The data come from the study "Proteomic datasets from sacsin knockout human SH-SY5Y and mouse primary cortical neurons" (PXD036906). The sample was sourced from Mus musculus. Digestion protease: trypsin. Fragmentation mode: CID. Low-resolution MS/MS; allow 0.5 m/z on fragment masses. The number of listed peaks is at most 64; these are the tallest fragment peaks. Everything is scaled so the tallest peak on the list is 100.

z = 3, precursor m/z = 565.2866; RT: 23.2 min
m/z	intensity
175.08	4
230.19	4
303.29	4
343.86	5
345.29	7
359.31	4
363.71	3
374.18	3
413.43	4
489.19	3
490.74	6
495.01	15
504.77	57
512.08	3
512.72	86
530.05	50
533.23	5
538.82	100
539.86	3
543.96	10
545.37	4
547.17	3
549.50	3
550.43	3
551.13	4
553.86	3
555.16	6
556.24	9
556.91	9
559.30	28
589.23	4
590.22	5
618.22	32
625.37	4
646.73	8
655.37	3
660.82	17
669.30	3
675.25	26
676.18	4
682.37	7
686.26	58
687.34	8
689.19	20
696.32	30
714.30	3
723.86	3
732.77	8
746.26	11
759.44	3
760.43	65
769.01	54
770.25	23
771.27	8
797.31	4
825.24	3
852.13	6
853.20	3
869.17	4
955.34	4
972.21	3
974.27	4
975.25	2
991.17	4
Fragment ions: 175.08 = y(1); 589.23 = y(6); 686.26 = y(7); 343.86 = y(7)^2; 538.82 = y(10)^2; 646.73 = y(12)^2; 675.25 = y(13)^2; 489.19 = b(3); 618.22 = b(4); 689.19 = b(5); 504.77 = b(7)^2; 625.37 = b(10)^2; 660.82 = b(11)^2; 696.32 = b(12)^2; 760.43 = b(13)^2; 559.30 = p-H2O^3; 687.34 = y(7) iso1
Best match: [TMT6plex]-DGSEAYRPGSAAQR, 0.99
Mods: a TMT 6/10/11-plex tag on the N-terminus
Chemical formula: C67[13C]4H113N22[15N]O25
Bond coverage: 11 of 13
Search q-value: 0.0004
Measured neutral mass: 1692.838 Da
Order not shown by the fragments: Y6-R7, G9-S10